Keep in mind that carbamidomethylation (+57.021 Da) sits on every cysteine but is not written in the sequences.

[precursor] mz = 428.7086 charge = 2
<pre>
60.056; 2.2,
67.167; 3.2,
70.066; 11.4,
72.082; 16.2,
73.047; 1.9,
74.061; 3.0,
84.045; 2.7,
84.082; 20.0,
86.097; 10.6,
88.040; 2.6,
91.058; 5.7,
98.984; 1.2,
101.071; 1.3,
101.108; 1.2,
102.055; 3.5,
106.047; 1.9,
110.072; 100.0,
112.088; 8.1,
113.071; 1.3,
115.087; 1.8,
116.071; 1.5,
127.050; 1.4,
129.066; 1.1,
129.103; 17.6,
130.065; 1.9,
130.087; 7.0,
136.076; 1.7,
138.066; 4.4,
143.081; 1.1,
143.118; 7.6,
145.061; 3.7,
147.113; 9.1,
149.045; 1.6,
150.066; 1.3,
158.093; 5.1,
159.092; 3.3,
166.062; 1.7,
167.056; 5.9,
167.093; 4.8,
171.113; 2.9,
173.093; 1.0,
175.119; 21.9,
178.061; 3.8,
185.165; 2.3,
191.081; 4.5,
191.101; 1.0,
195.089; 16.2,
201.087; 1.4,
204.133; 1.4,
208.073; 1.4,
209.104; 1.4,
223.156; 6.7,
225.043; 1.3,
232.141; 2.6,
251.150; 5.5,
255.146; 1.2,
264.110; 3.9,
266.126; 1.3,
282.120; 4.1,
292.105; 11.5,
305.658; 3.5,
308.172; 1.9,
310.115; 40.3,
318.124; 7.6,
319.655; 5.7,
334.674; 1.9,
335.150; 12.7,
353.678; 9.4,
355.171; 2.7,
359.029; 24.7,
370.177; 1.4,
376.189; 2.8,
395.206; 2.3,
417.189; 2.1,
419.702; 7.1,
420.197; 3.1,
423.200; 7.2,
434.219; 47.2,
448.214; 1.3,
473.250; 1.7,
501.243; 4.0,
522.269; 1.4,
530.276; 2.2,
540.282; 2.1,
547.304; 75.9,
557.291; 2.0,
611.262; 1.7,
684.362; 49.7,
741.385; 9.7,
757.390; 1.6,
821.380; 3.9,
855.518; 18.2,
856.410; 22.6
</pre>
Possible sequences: {"DGHLVCR": 0.99}
Elemental formula: C34H57N13O11S | Calculated monoisotopic mass: 855.4021 Da | Precursor mass error: +0.6 ppm | Share of listed intensity explained: 67% | Bonds covered: 6 of 6 | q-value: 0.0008 | Precursor neutral mass: 855.403 Da | Order taken from the database: none
Fragment ions: imm. V 72.082 | imm. L/I 86.097 | a1 88.040 | imm. H 110.072 | imm. R-NH3 112.088 | a2 145.061 | y1-NH3 158.093 | internal GH-CO 167.093 | y1 175.119 | internal GH 195.089 | internal HL-CO 223.156 | internal HL 251.150 | a3 282.120 | b3-H2O 292.105 | internal GHL 308.172 | b3 310.115 | y2-NH3 318.124 | y2 335.150 | a4 395.206 | y3-NH3 417.189 | prec-H2O²⁺ 419.702 | prec-NH3²⁺ 420.197 | b4 423.200 | y3 434.219 | b5 522.269 | y4-NH3 530.276 | y4 547.304 | y5 684.362 | y6 741.385 | prec 856.410

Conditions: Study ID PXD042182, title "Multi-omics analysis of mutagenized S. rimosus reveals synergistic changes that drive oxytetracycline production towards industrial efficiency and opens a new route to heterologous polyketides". The analysed material came from Streptomyces rimosus subsp. rimosus. Recorded for this sample: material: cells. Proteolysis: trypsin. Spectra from Q Exactive HF. Fragment peaks have been charge-reduced to 1+ wherever their charge could be determined.